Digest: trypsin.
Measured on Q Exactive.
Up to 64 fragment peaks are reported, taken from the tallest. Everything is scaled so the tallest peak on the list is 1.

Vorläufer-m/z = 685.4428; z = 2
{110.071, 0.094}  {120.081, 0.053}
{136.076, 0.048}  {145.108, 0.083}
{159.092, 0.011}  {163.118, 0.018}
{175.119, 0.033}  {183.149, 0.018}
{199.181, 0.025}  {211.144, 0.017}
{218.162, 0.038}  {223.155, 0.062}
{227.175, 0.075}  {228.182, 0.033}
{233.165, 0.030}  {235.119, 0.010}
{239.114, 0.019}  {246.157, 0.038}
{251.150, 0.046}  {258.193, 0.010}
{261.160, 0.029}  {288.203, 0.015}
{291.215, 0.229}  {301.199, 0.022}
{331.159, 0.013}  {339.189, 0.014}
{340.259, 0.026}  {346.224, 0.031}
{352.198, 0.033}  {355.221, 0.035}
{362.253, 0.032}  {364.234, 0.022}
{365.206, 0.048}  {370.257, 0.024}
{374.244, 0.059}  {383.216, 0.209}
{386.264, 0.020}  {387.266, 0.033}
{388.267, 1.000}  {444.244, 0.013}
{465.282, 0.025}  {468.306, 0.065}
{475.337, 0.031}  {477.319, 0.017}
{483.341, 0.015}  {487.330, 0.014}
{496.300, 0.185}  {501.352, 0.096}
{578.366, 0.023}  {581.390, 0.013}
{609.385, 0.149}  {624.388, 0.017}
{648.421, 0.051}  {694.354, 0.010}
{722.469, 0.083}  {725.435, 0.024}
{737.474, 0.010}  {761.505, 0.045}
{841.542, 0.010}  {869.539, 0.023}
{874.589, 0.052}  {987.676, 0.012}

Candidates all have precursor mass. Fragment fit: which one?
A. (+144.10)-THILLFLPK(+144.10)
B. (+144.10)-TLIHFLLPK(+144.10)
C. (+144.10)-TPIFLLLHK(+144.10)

The answer is A. Matched b and y ion counts: 13 for A, 7 for B and 2 for C.

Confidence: firm, 99%
Ion assignments: {"y2": 388.267, "y1": 291.215, "b2": 383.216, "b3": 496.300, "b4": 609.385, "y3": 501.352, "imm(H)": 110.071, "b5": 722.469, "cleaved tag": 145.108, "internal IL": 227.175, "a3": 468.306, "internal HI-CO": 223.155, "internal LLF": 374.244, "imm(F)": 120.081, "y6": 874.589, "y4": 648.421, "b2-H2O": 365.206, "internal HI": 251.150, "y5": 761.505, "a1": 218.162, "b1": 246.157, "a2": 355.221, "internal LF-CO": 233.165, "internal LF": 261.160, "internal ILL": 340.259, "internal IL-CO": 199.181, "y2-H2O": 370.257, "b6": 869.539, "internal HIL": 364.234, "internal LP-CO": 183.149, "internal LP": 211.144, "internal HILL": 477.319, "y3-H2O": 483.341, "internal ILLF": 487.330, "a4": 581.390, "y7": 987.676, "a6": 841.542}